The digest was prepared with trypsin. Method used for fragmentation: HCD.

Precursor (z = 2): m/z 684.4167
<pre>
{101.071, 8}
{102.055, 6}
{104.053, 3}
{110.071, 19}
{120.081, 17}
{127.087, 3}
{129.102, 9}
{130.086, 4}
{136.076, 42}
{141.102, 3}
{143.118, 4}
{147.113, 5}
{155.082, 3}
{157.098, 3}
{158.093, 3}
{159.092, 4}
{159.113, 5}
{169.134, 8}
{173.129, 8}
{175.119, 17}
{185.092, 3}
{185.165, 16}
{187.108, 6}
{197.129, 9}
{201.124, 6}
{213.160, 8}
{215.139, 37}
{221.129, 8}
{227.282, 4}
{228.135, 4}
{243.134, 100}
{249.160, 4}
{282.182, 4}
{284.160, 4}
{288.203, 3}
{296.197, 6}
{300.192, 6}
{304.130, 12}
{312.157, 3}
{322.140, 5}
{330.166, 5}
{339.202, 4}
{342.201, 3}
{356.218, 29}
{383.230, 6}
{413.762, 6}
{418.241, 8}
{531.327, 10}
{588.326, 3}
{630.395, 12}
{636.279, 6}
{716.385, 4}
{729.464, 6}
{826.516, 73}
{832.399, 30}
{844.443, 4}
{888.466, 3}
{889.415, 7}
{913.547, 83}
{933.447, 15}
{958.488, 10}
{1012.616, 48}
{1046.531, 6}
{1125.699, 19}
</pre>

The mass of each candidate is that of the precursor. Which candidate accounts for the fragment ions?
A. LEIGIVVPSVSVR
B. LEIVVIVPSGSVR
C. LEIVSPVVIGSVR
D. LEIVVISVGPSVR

Option C, LEIVSPVVIGSVR. Matched b and y ions stand at 5 for A, 7 for B, 12 for C and 6 for D.

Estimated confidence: 99%
Peak annotations:
- immonium E, 102.055
- internal SP-CO, 157.098
- y(1)-NH3, 158.093
- internal VS-CO, 159.113
- internal PV-CO, 169.134
- y(1), 175.119
- internal SP, 185.092
- internal IV-CO, 185.165
- internal VS, 187.108
- internal PV, 197.129
- internal IV, 213.160
- a(2), 215.139
- b(2), 243.134
- internal IVS-H2O, 282.182
- internal VSP, 284.160
- internal PVV, 296.197
- internal IVS, 300.192
- internal EIV, 342.201
- b(3), 356.218
- internal VSPV, 383.230
- y(8)²⁺, 413.762
- y(4), 418.241
- y(5), 531.327
- y(6), 630.395
- y(7), 729.464
- y(8), 826.516
- y(9), 913.547
- y(10), 1012.616
- y(11), 1125.699